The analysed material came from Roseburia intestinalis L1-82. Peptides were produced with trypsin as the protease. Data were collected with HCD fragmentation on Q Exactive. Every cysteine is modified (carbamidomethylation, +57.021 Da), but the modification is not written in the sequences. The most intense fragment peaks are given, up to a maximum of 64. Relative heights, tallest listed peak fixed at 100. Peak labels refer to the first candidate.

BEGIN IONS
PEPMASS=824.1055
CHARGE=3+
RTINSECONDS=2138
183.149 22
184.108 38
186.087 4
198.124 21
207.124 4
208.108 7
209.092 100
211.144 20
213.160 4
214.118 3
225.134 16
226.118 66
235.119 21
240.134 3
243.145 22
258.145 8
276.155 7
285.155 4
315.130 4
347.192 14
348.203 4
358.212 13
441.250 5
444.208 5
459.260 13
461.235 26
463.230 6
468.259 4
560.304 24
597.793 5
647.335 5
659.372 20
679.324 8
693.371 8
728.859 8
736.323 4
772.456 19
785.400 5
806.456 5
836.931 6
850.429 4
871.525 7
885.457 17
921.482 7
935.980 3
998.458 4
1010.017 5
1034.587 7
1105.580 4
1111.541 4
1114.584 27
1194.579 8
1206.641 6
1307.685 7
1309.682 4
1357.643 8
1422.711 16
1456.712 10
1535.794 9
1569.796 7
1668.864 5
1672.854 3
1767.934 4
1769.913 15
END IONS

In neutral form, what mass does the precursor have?
Multiplying (m/z − 1.00728) by 3 gives a neutral mass of 2469.295 Da.

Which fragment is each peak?
226.118 = b2-NH3, 1114.584 = y20^2, 461.235 = y4, 560.304 = y5, 183.149 = int. PI-CO, 243.145 = b2, 235.119 = int. PH, 211.144 = int. PI, 659.372 = y6, 772.456 = y7, 885.457 = y16^2, 1422.711 = y13, 225.134 = b2-H2O, 1769.913 = y16, 347.192 = y3, 459.260 = int. PIFT, 358.212 = int. PIF, 1535.794 = y14, 258.145 = y2-H2O, 693.371 = int. PIFTPH, 1307.685 = y12, 1034.587 = y9, 276.155 = y2, 871.525 = y8, 836.931 = y15^2, 1206.641 = y11, 463.230 = int. PHID, 444.208 = y4-NH3, 468.259 = b8^2, 186.087 = int. NA, 207.124 = int. PH-CO, 315.130 = int. NAE, 348.203 = int. PHI, 285.155 = int. VNA, 213.160 = int. VI, 1105.580 = y20-H2O^2, 214.118 = int. VN, 935.980 = y17^2, 1672.854 = y15

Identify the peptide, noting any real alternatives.
NKPIFTPHIDTGDYVIVVNAEK
Certainty: 0.99

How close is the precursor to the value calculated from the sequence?
Expected m/z 824.1041; deviation +1.7 ppm.

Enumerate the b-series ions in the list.
b2 and b8.

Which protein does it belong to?
Large ribosomal subunit protein uL13 (rplM, C7G8L1), residues 40 to 61.

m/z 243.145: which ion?
m/z 243.145 is assigned as b2, that is, the first 2 residues (NK), charge 1+.